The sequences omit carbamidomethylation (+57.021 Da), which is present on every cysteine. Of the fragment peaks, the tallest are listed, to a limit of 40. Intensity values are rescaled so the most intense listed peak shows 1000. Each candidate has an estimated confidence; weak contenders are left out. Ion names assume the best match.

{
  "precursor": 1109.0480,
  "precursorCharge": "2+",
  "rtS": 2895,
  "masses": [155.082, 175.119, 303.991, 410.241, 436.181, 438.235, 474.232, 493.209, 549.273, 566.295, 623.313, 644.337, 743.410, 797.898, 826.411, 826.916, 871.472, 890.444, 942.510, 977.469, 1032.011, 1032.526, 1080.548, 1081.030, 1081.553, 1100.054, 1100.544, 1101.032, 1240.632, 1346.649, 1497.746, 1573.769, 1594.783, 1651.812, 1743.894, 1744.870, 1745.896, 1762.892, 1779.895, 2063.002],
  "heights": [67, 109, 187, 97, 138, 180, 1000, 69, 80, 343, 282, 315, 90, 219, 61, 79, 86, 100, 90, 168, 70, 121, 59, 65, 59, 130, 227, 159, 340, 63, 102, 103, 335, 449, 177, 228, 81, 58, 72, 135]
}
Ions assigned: 155.08 = b_2, 175.12 = y_1, 410.24 = a_5, 438.24 = b_5, 474.23 = y_4, 549.27 = b_6-NH3, 566.30 = b_6, 623.31 = b_7, 644.34 = y_6, 743.41 = y_7, 797.90 = y_17^2+, 826.41 = y_18^2+, 826.92 = y_18^2+ isotope, 871.47 = y_9, 890.44 = b_10, 942.51 = y_10, 977.47 = b_11, 1032.01 = y_22^2+, 1080.55 = y_23^2+, 1100.05 = p-H2O^2+, 1100.54 = p-NH3^2+, 1240.63 = y_13, 1346.65 = b_15, 1497.75 = y_16, 1573.77 = b_18, 1594.78 = y_17, 1651.81 = y_18, 1743.89 = b_20, 1779.90 = y_19, 2063.00 = y_22
Possible sequences:
- GPP[Oxidation]GLQGPP[Oxidation]GSP[Oxidation]GQAGAVGIP[Oxidation]GER | 0.70
Observed mass: 2216.081 Da

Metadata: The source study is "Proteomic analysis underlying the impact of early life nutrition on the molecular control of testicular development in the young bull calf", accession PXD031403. In terms of species, the sample is from Bos taurus. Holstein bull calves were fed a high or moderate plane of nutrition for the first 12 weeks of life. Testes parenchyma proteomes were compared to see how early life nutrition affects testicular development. Conditions of this sample: material: testes parenchyma. Proteolysis: trypsin. The instrument was Q Exactive, and the fragmentation method was HCD.